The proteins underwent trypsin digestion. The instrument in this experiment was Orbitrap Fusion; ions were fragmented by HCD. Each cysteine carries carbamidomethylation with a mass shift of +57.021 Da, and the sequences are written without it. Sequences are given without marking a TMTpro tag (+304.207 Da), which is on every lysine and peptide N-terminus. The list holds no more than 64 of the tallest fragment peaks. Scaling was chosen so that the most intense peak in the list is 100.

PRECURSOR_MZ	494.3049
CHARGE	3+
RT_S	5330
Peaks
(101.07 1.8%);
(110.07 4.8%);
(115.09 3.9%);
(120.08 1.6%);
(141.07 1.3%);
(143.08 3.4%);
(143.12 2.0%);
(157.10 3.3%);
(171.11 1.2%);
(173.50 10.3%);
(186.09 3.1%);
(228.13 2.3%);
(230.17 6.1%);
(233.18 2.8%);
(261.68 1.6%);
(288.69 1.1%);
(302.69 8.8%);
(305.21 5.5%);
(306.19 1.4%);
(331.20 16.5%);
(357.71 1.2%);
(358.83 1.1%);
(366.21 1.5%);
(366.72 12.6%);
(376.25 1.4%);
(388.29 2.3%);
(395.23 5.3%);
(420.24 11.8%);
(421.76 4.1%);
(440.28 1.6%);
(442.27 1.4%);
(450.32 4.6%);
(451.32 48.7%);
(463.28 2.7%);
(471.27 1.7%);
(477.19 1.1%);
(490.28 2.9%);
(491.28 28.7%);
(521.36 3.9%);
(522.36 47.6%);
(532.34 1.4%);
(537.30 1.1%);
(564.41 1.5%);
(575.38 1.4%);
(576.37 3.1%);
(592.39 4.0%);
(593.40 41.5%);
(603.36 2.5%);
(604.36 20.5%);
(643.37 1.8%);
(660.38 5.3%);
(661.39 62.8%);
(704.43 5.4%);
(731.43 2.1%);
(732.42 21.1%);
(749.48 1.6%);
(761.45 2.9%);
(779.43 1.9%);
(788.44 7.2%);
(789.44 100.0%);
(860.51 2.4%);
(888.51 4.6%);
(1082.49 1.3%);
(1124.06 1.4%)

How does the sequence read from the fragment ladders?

The precursor has m/z 494.3049 and charge 3+, which gives a neutral mass of 1479.893 Da.

y ions: C-terminus first, starting mass water plus a proton (19.018):
y1 451.32: +432.30 = K(+304.21)
y2 522.36: +71.04 = A
y3 593.40: +71.04 = A
y5 749.48: +156.08 = a gap (could be G + V, in either order)
Gap from the last y ion to MH+: 731.42 = residues not identified by this step

For the b series, read from the N-terminus and start from a proton (1.007):
b1 420.24: +419.23 = D with the terminal +304.21
b2 491.28: +71.04 = A
b3 604.36: +113.08 = L/I
b4 661.39: +57.03 = G
b5 732.42: +71.03 = A
b6 789.44: +57.02 = G
b7 888.51: +99.07 = V
From the last b ion to the whole peptide (MH+, less water): 574.38 = residues not identified by this step

Result: DALGAGVAAK, 1479.891 Da (calculated). Caveat: nothing in these steps tells L from I.

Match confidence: confident, 99%
Peak labels: b6 = 789.44 | b4 = 661.39 | y1 = 451.32 | y2 = 522.36 | y3 = 593.40 | b2 = 491.28 | b5 = 732.42 | b3 = 604.36 | b1 = 420.24 | intact tag = 305.21 | a5 = 704.43 | b7 = 888.51 | int. AA-CO = 115.09 | int. AA = 143.08 | int. GV = 157.10 | int. GAG = 186.09 | a3 = 576.37 | a6 = 761.45 | a2 = 463.28 | y7-NH3 = 860.51 | int. AGV = 228.13 | int. LG-CO = 143.12 | b4-H2O = 643.37 | y2^2 = 261.68 | y5 = 749.48 | y3-H2O = 575.38 | int. LG = 171.11 | y3-NH3^2 = 288.69